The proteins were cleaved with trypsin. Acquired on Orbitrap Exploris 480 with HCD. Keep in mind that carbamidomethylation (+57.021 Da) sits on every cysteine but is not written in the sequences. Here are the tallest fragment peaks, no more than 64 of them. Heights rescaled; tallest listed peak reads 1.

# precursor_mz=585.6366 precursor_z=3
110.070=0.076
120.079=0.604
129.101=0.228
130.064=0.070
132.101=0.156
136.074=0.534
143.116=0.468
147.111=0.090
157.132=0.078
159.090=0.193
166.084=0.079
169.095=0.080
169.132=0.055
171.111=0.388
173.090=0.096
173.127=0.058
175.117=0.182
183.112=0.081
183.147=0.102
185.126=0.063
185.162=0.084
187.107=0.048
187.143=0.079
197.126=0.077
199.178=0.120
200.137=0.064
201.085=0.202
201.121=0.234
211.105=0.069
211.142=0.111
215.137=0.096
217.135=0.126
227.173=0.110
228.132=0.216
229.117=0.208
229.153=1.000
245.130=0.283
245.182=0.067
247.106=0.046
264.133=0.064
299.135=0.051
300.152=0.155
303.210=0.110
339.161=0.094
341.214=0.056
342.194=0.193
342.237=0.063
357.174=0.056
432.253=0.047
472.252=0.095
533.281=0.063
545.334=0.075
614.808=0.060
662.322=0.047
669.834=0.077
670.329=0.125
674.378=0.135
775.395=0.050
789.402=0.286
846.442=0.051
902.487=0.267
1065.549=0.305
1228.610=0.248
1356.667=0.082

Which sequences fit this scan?
- VAEVQYYLDEIEKR (prob. 99%)

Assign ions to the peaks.
175.117  y1
303.210  y2
432.253  y3
545.334  y4
674.378  y5
789.402  y6
902.487  y7
1065.549  y8
533.281  y8^2
1228.610  y9
614.808  y9^2
1356.667  y10
171.111  b2
300.152  b3
669.834  y10-H2O^2
670.329  y10-NH3^2
143.116  a2
339.161  int EVQ-H2O
357.174  int EVQ
136.074  immonium Y

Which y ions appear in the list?
y1, y2, y3, y4, y5, y6, y7, y8, y9 and y10.

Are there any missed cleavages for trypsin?
1 found, after K13.